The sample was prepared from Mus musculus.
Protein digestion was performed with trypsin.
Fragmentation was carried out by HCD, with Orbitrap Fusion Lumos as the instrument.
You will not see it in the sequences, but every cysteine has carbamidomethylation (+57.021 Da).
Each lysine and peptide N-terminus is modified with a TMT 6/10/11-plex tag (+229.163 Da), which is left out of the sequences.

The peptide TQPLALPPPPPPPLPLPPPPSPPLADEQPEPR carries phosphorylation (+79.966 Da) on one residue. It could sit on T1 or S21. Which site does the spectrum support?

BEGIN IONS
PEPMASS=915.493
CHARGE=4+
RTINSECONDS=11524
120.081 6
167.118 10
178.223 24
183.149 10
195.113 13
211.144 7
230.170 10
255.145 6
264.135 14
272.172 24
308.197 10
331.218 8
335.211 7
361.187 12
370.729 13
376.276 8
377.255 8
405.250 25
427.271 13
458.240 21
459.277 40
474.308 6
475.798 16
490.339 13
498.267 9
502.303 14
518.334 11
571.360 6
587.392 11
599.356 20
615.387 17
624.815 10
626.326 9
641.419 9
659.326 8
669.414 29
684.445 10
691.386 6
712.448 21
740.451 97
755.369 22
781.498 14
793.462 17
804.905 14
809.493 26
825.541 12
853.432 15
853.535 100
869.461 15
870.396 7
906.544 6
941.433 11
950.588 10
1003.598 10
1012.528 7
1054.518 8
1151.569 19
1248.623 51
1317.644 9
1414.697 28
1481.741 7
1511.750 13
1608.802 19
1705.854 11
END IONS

The observation of b2 at 459.277, b5 at 740.451 and b6 at 853.535 is consistent with S21 and inconsistent with T1. The location is S21: TQPLALPPPPPPPLPLPPPPS[Phospho]PPLADEQPEPR.

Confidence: very high
Peak assignments: 272.172: y2; 498.267: y4; 626.326: y5; 755.369: y6; 870.396: y7; 941.433: y8; 1054.518: y9; 1151.569: y10; 1248.623: y11; 624.815: y11++; 331.218: b1; 459.277: b2; 669.414: b4; 740.451: b5; 853.535: b6; 950.588: b7; 255.145: y2-NH3; 1317.644: y12-H3PO4; 659.326: y12-H3PO4++; 1414.697: y13-H3PO4; 1511.750: y14-H3PO4; 1608.802: y15-H3PO4; 804.905: y15-H3PO4++; 1705.854: y16-H3PO4; 853.432: y16-H3PO4++; 641.419: a4; 825.541: a6; 167.118: int(PP-CO); 183.149: int(PL-CO); 195.113: int(PP); 211.144: int(PL); 308.197: int(LPP); 405.250: int(LPPP); 502.303: int(PPPPL); 518.334: int(PPLPL); 599.356: int(PPPPPL); 615.387: int(PPPLPL); 230.170: intact tag